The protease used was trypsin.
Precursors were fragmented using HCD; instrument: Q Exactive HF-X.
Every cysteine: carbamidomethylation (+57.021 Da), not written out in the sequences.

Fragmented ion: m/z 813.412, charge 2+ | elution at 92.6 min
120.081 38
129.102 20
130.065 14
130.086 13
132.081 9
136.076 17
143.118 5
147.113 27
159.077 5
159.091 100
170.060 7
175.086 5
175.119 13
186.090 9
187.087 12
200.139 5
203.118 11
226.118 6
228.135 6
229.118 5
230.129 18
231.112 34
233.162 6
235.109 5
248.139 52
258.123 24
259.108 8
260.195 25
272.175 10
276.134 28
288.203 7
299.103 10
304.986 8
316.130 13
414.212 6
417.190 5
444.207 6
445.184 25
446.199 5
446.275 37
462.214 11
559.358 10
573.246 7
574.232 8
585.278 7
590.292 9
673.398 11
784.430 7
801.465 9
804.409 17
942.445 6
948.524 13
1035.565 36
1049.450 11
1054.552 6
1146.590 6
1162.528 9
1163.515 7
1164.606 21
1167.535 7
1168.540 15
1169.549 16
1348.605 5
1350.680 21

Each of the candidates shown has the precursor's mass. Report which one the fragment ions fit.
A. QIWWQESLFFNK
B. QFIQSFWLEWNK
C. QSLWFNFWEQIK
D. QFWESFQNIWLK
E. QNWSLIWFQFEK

D: QFWESFQNIWLK.

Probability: 99%
Assigned peaks:
mz,ion
120.081,F immonium
129.102,y1-H2O+
130.086,y1-NH3+
147.113,y1+
159.091,W immonium
200.139,int. NI-CO
228.135,int. NI
235.109,int. SF
248.139,a2+
258.123,b2-H2O+
259.108,b2-NH3+
260.195,y2+
276.134,b2+
316.130,int. WE
414.212,int. NIW
444.207,b3-H2O+
445.184,b3-NH3+
446.275,y3+
462.214,b3+
559.358,y4+
573.246,b4-H2O+
574.232,b4-NH3+
673.398,y5+
784.430,y6-NH3+
801.465,y6+
804.409,parent-H2O++
948.524,y7+
1035.565,y8+
1049.450,b8-H2O+
1146.590,y9-H2O+
1162.528,b9-H2O+
1163.515,b9-NH3+
1164.606,y9+
1348.605,b10-H2O+
1350.680,y10+